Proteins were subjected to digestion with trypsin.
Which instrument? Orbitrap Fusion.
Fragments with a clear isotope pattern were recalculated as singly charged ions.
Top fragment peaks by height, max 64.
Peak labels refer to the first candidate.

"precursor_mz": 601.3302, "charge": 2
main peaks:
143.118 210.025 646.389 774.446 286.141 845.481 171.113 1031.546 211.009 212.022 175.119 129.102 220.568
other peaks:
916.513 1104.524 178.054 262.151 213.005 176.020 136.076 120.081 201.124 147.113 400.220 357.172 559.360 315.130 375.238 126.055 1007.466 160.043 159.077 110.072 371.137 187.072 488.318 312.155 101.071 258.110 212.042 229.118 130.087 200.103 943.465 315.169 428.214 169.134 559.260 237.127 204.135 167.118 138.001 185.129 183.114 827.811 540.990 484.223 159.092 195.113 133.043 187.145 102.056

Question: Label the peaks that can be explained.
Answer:
y1 +R 175.119
y2 +S 262.151
y3 +L 375.238
y4 +L 488.318
y5 +A 559.360
y6 +S 646.389
y7 +Q 774.446
y8 +A 845.481
y9 +A 916.513
y10 +D 1031.546
b2 +GI 171.113
b3 +D 286.141
b4 +A 357.172
b5 +A 428.214
a2 143.118
a5 400.220
SA internal 159.077
LS-18 internal 183.114
AL internal 185.129
DA internal 187.072
AQ internal 200.103
LS internal 201.124
ID internal 229.118
DAA internal 258.110
imm. Q 101.071

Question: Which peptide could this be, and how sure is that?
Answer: GIDAAQSALLSR, probability 99%

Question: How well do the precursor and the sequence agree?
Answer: With a calculated m/z of 601.3304, the error comes to -0.3 ppm.

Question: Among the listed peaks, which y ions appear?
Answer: y1, y2, y3, y4, y5, y6, y7, y8, y9 and y10.

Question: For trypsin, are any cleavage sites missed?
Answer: None were missed.